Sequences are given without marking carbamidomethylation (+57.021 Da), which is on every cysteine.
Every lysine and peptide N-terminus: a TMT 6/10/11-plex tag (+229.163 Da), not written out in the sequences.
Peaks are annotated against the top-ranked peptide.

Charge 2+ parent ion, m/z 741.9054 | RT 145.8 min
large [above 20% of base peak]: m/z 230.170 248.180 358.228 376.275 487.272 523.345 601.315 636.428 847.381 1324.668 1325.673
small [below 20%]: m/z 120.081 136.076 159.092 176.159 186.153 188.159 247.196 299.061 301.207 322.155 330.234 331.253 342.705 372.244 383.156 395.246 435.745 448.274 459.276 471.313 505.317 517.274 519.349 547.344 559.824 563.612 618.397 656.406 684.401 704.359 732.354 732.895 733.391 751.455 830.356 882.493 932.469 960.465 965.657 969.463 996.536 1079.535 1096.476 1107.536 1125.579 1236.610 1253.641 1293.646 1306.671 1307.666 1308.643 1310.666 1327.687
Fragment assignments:
- y1 +K, 376.275
- y2 +F, 523.345
- y3 +L, 636.428
- y4 +D, 751.455
- y5 +M, 882.493
- y6 +N, 996.536
- y7 +E, 1125.579
- b1 +Q, 358.228
- b2 +E, 487.272
- b3 +N, 601.315
- b4 +M, 732.354
- b5 +D, 847.381
- b6 +L, 960.465
- b7 +F, 1107.536
- b5-NH3, 830.356
- a1, 330.234
- a2, 459.276
- a4, 704.359
- a6, 932.469
- a7, 1079.535
- parent-H2O^2+, 732.895
- parent-NH3^2+, 733.391
- imm(F), 120.081
- cleaved tag, 230.170
Best candidate: QENMDLFK
Certainty: 99%
Precursor error: +0.6 ppm
Share of listed intensity explained: 63%
Bonds covered: 7 of 7
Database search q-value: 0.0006
Taxon: Homo sapiens
Neutral mass: 1481.796 Da
Cleavage: one end was not made by the enzyme
Order taken from the database: none

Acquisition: The sample was sourced from Homo sapiens. Experimental condition: material: lung tissue; clinical group: never-smoker lung adenocarcinoma without EGFR or ALK alteration; extract: tryptic peptides, high-pH reversed-phase fraction, global proteome; fraction: 14. Protease for the digest: trypsin. Run on Q Exactive, fragmented with HCD.